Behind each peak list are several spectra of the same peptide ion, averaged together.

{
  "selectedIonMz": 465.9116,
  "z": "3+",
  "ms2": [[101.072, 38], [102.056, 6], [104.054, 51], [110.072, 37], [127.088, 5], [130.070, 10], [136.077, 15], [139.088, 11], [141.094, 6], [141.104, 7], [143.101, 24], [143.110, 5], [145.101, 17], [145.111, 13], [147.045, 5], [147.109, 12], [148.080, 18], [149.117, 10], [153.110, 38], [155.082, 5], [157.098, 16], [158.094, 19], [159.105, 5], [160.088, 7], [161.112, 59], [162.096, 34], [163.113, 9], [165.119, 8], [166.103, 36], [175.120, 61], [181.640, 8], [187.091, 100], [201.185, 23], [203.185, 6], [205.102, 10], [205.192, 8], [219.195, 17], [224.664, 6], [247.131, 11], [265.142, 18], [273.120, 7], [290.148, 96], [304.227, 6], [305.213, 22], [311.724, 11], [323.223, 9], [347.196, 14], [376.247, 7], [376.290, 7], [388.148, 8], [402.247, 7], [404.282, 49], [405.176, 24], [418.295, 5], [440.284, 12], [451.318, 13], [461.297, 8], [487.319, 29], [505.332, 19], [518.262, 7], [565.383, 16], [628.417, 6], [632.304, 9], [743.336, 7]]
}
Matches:
1) [iTRAQ8plex]-VTMQNLN[Deamidated]DR, probability 0.99
PTMs: an iTRAQ 8-plex tag on the N-terminus and deamidation on N7
Molecular formula: C50[13C]7H98N17[15N]O20S
Theoretical neutral mass: 1394.7131 Da
Bond coverage: 7 of 8
Residues the ladder does not order: M3-Q4
Annotated peaks: imm Q 101.072 | imm M 104.054 | y1-NH3 158.094 | y1 175.120 | y2-NH3 273.120 | y2 290.148 | whole tag 305.213 | a1 376.290 | y3-NH3 388.148 | b1 404.282 | y3 405.176 | b2-H2O 487.319 | b2 505.332 | y4 518.262 | y5 632.304 | y6-NH3 743.336

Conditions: Source organism: Escherichia coli. Fragmented using HCD.